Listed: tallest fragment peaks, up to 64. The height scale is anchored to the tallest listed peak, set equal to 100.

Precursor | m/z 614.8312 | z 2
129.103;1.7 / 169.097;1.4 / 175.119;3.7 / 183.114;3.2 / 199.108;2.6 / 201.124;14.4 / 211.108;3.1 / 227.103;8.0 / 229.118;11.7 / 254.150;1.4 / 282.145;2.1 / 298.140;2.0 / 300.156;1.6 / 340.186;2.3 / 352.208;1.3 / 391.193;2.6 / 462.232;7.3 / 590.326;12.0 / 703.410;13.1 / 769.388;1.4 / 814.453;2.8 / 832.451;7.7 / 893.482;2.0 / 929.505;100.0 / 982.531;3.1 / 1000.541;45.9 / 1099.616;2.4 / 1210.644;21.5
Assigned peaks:
y1	175.12
y3	391.19
y4	462.23
y5	590.33
y6	703.41
y6++	352.21
y7	832.45
y8	929.51
y9	1000.54
y10	1099.62
b2	229.12
b3	300.16
y9-H2O	982.53
b2-H2O	211.11
b3-H2O	282.15
a2	201.12
AP internal	169.10
PE-CO internal	199.11
PE internal	227.10
APE internal	298.14
PEI internal	340.19
Interpretation: EVAPEIKASER [very strong]
Modifications: none; Monoisotopic mass: 1227.6459 Da; Bonds covered: 9 of 10; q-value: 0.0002; Protein's organism: Homo sapiens; Observed mass: 1227.648 Da

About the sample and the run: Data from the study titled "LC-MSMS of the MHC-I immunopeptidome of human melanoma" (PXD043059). Sample species: Homo sapiens. Sample conditions: extract: MHC class I immunoprecipitated peptides. The peptides were not produced by a protease digestion step. Data were collected on orbitrap.